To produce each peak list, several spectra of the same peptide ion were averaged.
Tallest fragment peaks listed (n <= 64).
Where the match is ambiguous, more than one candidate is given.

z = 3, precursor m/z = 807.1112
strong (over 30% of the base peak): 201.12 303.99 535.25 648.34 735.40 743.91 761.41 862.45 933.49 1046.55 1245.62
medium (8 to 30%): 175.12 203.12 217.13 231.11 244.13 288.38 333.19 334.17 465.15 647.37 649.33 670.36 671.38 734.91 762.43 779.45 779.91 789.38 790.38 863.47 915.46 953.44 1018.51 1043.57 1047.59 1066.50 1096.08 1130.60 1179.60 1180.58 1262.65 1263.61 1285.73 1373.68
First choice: DITALRPYLSDKLATLLSDASR (99%)
Elemental formula: C106H179N29O35
Backbone bonds with an ion: 13 of 21
Protein: Uncharacterized lipoprotein YbjP (ybjP, P75818)
Residues: 59-80
Species: Escherichia coli
Assigned peaks:
y1 175.12
a2 201.12
y2-H2O 244.13
y3 333.19
y5 535.25
y6 648.34
b6 670.36
b13-H2O^2+ 734.91
b13-NH3^2+ 735.40
b13^2+ 743.91
y7 761.41
b14^2+ 779.45
y8 862.45
y8 iso1 863.47
y9-H2O 915.46
y9 933.49
b9 1043.57
y10 1046.55
y20^2+ 1096.08
b10 1130.60
b11 1245.62
b12 1373.68

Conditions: The specimen is from Escherichia coli. Tandem mass spectra were obtained by HCD.